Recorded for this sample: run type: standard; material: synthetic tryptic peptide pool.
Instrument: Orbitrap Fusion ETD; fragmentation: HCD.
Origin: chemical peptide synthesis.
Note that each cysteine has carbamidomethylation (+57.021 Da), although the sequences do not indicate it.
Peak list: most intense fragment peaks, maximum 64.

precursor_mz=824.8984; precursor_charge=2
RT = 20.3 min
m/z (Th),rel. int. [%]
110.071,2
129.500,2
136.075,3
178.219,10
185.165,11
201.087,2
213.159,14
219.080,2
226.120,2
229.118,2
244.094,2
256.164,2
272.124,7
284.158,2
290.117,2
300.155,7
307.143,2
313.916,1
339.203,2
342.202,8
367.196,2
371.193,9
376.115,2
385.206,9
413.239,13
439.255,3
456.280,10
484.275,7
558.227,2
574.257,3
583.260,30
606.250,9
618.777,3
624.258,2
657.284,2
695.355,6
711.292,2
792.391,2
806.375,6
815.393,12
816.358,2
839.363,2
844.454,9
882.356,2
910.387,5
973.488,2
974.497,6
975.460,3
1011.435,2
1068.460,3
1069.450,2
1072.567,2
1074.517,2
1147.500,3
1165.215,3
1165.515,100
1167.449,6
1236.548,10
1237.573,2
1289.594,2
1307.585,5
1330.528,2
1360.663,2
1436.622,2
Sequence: LVEAAPGTAQSDTTCK
Match probability: 0.99
Alternative assignments: -
Elemental formula: C67H113N19O27S; Error: +2.9 ppm; Explained intensity: 70%; Backbone bonds with an ion: 11 of 15; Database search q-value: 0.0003; Stretches of unproven order: L1-V2, D12-T14, C15-K16
Peak labels: 185.17 [a2+], 201.09 [int EA], 213.16 [b2+], 226.12 [int APG], 229.12 [int VE], 272.12 [int EAA], 290.12 [y2-NH3+], 300.16 [int VEA], 307.14 [y2+], 342.20 [b3+], 371.19 [int VEAA], 413.24 [b4+], 456.28 [a5+], 484.28 [b5+], 574.26 [y11-H2O++], 583.26 [y11++], 606.25 [y5-H2O+], 618.78 [y12++], 624.26 [y5+], 711.29 [y6+], 839.36 [y7+], 910.39 [y8+], 1011.44 [y9+], 1068.46 [y10+], 1069.45 [y10+ M+1], 1147.50 [y11-H2O+], 1165.52 [y11+], 1236.55 [y12+], 1307.59 [y13+], 1436.62 [y14+]